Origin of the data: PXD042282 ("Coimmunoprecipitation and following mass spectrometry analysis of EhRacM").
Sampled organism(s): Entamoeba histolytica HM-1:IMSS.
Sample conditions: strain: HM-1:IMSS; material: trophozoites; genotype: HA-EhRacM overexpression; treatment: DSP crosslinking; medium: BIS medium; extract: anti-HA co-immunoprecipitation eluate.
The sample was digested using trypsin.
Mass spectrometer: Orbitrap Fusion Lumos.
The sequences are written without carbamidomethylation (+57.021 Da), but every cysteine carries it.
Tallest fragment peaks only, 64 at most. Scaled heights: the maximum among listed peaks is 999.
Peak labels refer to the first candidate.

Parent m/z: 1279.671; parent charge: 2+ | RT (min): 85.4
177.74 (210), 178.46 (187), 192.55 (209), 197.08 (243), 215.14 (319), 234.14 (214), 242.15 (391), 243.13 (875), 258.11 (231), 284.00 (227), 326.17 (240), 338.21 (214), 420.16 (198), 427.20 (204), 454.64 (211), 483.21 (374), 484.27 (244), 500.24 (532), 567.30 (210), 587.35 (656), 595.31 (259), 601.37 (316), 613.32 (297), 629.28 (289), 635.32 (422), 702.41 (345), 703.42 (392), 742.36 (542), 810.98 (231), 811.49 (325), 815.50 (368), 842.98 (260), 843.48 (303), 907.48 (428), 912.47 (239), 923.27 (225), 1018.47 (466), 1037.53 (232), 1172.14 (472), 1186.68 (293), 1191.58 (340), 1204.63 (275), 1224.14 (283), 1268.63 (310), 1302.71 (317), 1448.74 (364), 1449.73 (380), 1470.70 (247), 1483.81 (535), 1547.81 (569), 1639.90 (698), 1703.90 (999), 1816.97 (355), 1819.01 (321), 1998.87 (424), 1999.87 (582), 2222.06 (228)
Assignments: 601.37 is y5+, 702.41 is y6+ +T, 815.50 is y7+ +I, 1186.68 is y11+, 1448.74 is y13+ +DM(+15.99), 1547.81 is y14+ +V, 1703.90 is y16+ +GV, 1816.97 is y17+ +I, 243.13 is b2+ +EL, 484.27 is b4+ +LQ, 613.32 is b5+ +E, 742.36 is b6+ +E, 912.47 is b8+ +IG, 1483.81 is y14-CH4SO+, 1639.90 is y16-CH4SO+, 338.21 is b3-H2O+, 595.31 is b5-H2O+, 215.14 is a2+, 500.24 is internal-LQEE, 1449.73 is y13+ M+1
Interpretation: ELLQEEIGVVDM(+15.99)SGNIITNNIIK - high
PTMs: oxidation on M12 | Elemental formula: C110H188N28O39S | Calculated mass: 2557.3309 Da | Bonds covered: 12 of 22 | Measured neutral mass: 2557.327 Da | Stretches of unproven order: E1-L2, L3-Q4, D11-M12, S13-I16, N19-K23